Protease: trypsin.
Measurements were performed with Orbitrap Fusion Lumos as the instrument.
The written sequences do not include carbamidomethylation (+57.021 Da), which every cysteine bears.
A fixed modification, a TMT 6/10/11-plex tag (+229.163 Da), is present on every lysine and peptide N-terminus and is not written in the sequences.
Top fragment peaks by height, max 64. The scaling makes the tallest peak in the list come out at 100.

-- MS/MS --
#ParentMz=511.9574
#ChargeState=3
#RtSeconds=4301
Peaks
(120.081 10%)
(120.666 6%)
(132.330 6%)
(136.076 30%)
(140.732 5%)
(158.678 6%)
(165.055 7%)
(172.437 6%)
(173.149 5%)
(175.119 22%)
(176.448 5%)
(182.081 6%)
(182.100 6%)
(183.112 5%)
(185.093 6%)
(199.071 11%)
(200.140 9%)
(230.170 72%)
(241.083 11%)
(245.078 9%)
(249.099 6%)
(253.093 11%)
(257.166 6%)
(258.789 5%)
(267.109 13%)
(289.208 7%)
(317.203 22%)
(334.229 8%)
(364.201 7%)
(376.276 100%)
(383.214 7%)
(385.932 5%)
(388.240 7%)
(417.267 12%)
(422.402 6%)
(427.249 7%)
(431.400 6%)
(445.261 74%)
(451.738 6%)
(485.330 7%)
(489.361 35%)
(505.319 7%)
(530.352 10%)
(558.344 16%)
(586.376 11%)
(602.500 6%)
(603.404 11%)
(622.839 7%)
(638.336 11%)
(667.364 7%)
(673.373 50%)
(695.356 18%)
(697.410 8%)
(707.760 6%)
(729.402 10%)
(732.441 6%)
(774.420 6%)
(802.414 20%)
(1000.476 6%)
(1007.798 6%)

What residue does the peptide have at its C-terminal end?
It is lysine (K).

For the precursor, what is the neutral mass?
1532.850 Da, the result of (m/z minus 1.00728) times 3.

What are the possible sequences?
SQLDEENLK, high, 99%

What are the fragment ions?
* 230.170 = tag ion
* 245.078 = int(DE)
* 289.208 = a1
* 317.203 = b1
* 376.276 = y1
* 417.267 = a2
* 427.249 = b2-H2O
* 445.261 = b2
* 489.361 = y2
* 530.352 = a3
* 558.344 = b3
* 586.376 = y3-NH3
* 603.404 = y3
* 673.373 = b4
* 732.441 = y4
* 774.420 = a5
* 802.414 = b5

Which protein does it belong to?
Serine/threonine-protein kinase SIK3 (Sik3, Q6P4S6), residues 100 to 108.

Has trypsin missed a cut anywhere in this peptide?
It has none.

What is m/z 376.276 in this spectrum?
m/z 376.276 = y1; the last residue (K), charge 1+.